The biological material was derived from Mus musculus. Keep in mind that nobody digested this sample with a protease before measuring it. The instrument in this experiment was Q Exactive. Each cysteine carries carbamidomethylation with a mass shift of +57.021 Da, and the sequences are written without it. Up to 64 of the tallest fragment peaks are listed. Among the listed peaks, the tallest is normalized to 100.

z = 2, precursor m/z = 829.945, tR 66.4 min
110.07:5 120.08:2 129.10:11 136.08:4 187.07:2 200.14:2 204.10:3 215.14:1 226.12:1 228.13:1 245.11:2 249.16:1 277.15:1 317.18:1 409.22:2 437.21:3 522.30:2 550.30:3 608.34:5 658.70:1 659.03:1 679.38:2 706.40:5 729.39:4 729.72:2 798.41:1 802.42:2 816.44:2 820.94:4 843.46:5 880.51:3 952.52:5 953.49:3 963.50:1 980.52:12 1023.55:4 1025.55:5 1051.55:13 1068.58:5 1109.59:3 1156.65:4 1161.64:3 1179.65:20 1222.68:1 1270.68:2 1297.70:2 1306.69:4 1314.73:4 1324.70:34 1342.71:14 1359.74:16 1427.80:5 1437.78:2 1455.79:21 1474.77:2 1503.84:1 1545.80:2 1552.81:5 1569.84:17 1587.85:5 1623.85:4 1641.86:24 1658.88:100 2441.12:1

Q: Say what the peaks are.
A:
| m/z | ion |
|---|---|
| 204.10 | y2 |
| 317.18 | y3 |
| 608.34 | y5 |
| 679.38 | y6 |
| 816.44 | y7 |
| 953.49 | y8 |
| 1109.59 | y9 |
| 1222.68 | y10 |
| 1359.74 | y11 |
| 1474.77 | y12 |
| 1545.80 | y13 |
| 437.21 | b4 |
| 550.30 | b5 |
| 706.40 | b6 |
| 843.46 | b7 |
| 980.52 | b8 |
| 1051.55 | b9 |
| 1179.65 | b10 |
| 1342.71 | b11 |
| 1455.79 | b12 |
| 1569.84 | b13 |
| 187.07 | y2-NH3 |
| 963.50 | b8-NH3 |
| 1161.64 | b10-H2O |
| 1324.70 | b11-H2O |
| 1437.78 | b12-H2O |
| 1552.81 | b13-NH3 |
| 409.22 | a4 |
| 952.52 | a8 |
| 1023.55 | a9 |
| 1427.80 | a12 |
| 820.94 | parent-H2O^2 |
| 1658.88 | parent |
| 200.14 | int(AK) |
| 228.13 | int(LN) |
| 249.16 | int(YL-CO) |
| 277.15 | int(YL) |
| 110.07 | immonium H |
| 136.08 | immonium Y |

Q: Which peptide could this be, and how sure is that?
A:
#1 IADHIRHHAKYLNA, 0.99

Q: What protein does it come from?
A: S-formylglutathione hydrolase (Esd, Q9R0P3), residues 269 to 282.

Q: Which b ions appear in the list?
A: b4, b5, b6, b7, b8, b9, b10, b11, b12 and b13.

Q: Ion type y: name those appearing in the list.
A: y2, y3, y5, y6, y7, y8, y9, y10, y11, y12 and y13.